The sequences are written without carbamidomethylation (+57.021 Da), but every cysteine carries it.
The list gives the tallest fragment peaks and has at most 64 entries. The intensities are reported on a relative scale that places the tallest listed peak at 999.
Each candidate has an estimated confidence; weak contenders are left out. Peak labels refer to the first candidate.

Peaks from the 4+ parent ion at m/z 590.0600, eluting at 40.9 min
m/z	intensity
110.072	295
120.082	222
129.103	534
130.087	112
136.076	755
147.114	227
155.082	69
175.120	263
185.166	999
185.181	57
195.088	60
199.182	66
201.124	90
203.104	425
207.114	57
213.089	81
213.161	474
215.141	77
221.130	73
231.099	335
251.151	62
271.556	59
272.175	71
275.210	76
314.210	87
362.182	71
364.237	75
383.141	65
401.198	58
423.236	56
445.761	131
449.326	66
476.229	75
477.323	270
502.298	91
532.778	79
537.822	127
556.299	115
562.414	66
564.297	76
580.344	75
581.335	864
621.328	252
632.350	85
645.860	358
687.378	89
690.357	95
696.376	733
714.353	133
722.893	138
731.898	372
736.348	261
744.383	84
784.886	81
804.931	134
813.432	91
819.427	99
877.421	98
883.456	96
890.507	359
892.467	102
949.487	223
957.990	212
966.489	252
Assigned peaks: {"147.11": "y1 +K", "275.21": "y2 +K", "890.51": "y8", "445.76": "y8^2", "502.30": "y9^2 +L", "537.82": "y10^2 +A", "581.34": "y11^2 +S", "645.86": "y12^2 +Q(deam)", "696.38": "y13^2 +T", "731.90": "y14^2 +A", "813.43": "y15^2 +Y", "892.47": "y17^2 +GT", "957.99": "y18^2 +M", "213.16": "b2 +LV", "314.21": "b3 +T", "129.10": "y1-18", "130.09": "y1-17", "687.38": "y13-18^2", "722.89": "y14-18^2", "804.93": "y15-17^2", "883.46": "y17-18^2", "949.49": "y18-17^2", "714.35": "b7-18", "877.42": "b8-18", "185.17": "a2", "201.12": "VT internal", "203.10": "TE-28 internal", "213.09": "TE-18 internal", "231.10": "TE internal", "136.08": "imm Y"}
Hits:
1. LVTEMGTYATQ(deam)SALSSSRPTKK, high, 99%
Calculated mass: 2356.1944 Da
Intensity explained: 69%
Backbone bonds with an ion: 14 of 21
Protein's organism: Homo sapiens
Measured neutral mass: 2356.211 Da
Stretches of unproven order: L1-V2, G6-T7, S15-T20

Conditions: organism=Homo sapiens. Peptides were produced with trypsin as the protease. Fragmented using HCD.